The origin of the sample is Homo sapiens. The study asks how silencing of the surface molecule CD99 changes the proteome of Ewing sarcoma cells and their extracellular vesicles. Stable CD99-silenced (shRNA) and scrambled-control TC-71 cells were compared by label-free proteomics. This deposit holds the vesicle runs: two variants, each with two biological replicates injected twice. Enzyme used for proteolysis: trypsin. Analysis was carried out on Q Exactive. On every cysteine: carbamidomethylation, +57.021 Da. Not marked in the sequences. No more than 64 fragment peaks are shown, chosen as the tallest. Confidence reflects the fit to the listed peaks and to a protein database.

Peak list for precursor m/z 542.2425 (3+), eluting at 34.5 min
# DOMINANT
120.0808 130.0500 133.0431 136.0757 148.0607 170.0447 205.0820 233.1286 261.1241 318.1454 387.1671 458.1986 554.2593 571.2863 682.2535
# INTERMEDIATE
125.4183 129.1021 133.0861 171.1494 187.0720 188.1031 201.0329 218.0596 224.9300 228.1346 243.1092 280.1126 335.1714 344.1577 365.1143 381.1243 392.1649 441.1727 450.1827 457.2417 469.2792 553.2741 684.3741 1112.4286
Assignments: 148.06 = y1 +E | 205.08 = y2 +G | 365.11 = y3 +C | 682.25 = y6 +PYG | 344.16 = b3 +NTQ | 458.20 = b4 +N | 571.29 = b5 +L | 684.37 = b6 +L | 130.05 = y1-H2O | 187.07 = y2-H2O | 441.17 = b4-NH3 | 553.27 = b5-H2O | 554.26 = b5-NH3 | 188.10 = a2 | 218.06 = int. GC | 228.13 = int. NL | 233.13 = int. PY-CO | 243.11 = int. QN | 261.12 = int. PY | 318.15 = int. PYG | 381.12 = int. YGC | 392.16 = int. MPY | 457.24 = int. TQNL | 469.28 = int. QNLL | 133.04 = imm(C(cam)) | 136.08 = imm(Y)
Candidates:
#1 NTQNLLQMPYGCGE | 0.99
Chemical formula: C67H105N19O24S2 | Calculated mass: 1623.7021 Da | Cleavages seen: 8 of 13 | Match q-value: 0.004 | Specificity: one end was not made by the enzyme